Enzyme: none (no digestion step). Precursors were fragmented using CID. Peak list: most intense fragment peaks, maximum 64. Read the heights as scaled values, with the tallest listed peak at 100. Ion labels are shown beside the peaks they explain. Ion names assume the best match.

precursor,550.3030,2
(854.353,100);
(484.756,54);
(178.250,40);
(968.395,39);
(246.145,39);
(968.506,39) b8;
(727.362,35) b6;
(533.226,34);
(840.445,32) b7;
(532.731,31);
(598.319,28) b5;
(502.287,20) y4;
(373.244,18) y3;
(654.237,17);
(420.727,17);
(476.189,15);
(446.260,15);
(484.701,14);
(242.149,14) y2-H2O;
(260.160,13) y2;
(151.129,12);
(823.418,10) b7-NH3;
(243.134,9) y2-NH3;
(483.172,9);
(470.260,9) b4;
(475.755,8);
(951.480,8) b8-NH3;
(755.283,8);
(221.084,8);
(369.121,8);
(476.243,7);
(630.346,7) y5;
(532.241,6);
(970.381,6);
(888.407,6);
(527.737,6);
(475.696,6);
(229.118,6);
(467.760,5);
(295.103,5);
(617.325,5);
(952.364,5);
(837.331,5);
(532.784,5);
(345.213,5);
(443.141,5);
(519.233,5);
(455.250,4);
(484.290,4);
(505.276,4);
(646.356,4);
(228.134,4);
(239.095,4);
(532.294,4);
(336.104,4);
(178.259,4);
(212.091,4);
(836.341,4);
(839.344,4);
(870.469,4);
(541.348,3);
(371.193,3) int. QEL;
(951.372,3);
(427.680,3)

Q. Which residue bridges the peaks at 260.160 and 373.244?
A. Delta = 113.084; match: leucine or isoleucine (L/I) (residue mass 113.084).

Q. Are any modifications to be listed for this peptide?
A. No, none to report.

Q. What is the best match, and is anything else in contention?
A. LLNEQELQL 0.98

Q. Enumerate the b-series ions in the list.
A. b4, b5, b6, b7 and b8.

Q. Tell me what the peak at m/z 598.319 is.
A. The annotation at m/z 598.319 is b5, which stands for the first 5 residues (LLNEQ), charge 1+.

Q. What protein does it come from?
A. Exportin-5 (XPO5, Q9HAV4), residues 257 to 265.

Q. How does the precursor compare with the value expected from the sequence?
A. The m/z should be 550.3033 in theory, so the error is -0.6 ppm.